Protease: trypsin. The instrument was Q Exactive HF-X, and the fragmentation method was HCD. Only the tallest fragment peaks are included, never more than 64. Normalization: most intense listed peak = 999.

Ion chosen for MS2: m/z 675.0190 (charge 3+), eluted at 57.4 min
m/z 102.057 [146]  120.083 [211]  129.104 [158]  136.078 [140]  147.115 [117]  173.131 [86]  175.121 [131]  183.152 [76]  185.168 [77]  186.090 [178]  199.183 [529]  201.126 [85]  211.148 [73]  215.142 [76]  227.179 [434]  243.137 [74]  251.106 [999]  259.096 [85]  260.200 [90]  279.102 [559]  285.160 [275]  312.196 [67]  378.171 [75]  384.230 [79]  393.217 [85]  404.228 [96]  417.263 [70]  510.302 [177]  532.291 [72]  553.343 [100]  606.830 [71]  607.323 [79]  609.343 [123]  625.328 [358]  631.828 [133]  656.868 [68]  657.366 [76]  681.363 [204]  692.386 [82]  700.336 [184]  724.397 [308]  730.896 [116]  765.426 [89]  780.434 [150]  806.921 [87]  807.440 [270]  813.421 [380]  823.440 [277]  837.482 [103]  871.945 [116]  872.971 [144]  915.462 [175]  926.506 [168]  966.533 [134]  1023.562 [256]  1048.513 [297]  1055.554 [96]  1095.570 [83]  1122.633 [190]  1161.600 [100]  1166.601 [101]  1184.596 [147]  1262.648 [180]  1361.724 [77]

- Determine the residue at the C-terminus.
  Arginine [R].

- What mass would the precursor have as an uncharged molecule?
  The m/z less the proton mass (1.00728), all multiplied by 3, is 2022.035 Da.

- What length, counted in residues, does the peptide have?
  Its length is 17 residues.

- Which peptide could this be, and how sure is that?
  DYVGQVVTIGC(cam)WLDNKR
Confidence in the match: 99%
Other possibilities: nothing close

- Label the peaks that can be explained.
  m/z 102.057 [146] [?]  120.083 [211] [?]  129.104 [158] [?]  136.078 [140] [immonium Y]  147.115 [117] [?]  173.131 [86] [?]  175.121 [131] [y1]  183.152 [76] [?]  185.168 [77] [?]  186.090 [178] [?]  199.183 [529] [?]  201.126 [85] [?]  211.148 [73] [?]  215.142 [76] [?]  227.179 [434] [?]  243.137 [74] [?]  251.106 [999] [a2]  259.096 [85] [?]  260.200 [90] [?]  279.102 [559] [b2]  285.160 [275] [int. VGQ]  312.196 [67] [?]  378.171 [75] [b3]  384.230 [79] [int. VGQV]  393.217 [85] [?]  404.228 [96] [?]  417.263 [70] [y3]  510.302 [177] [?]  532.291 [72] [y4]  553.343 [100] [?]  606.830 [71] [?]  607.323 [79] [?]  609.343 [123] [?]  625.328 [358] [?]  631.828 [133] [y10++]  656.868 [68] [?]  657.366 [76] [?]  681.363 [204] [y11++]  692.386 [82] [?]  700.336 [184] [?]  724.397 [308] [?]  730.896 [116] [y12++]  765.426 [89] [?]  780.434 [150] [?]  806.921 [87] [?]  807.440 [270] [?]  813.421 [380] [?]  823.440 [277] [y14++]  837.482 [103] [?]  871.945 [116] [?]  872.971 [144] [y15++]  915.462 [175] [?]  926.506 [168] [?]  966.533 [134] [?]  1023.562 [256] [?]  1048.513 [297] [y8]  1055.554 [96] [?]  1095.570 [83] [?]  1122.633 [190] [?]  1161.600 [100] [y9]  1166.601 [101] [?]  1184.596 [147] [?]  1262.648 [180] [y10]  1361.724 [77] [y11]
Probably mixed in: LLVGSVTEYVIR (2+, m/z 674.90): b2 227.179, y6 780.434, y8 966.533, y9 1023.562, y10 1122.633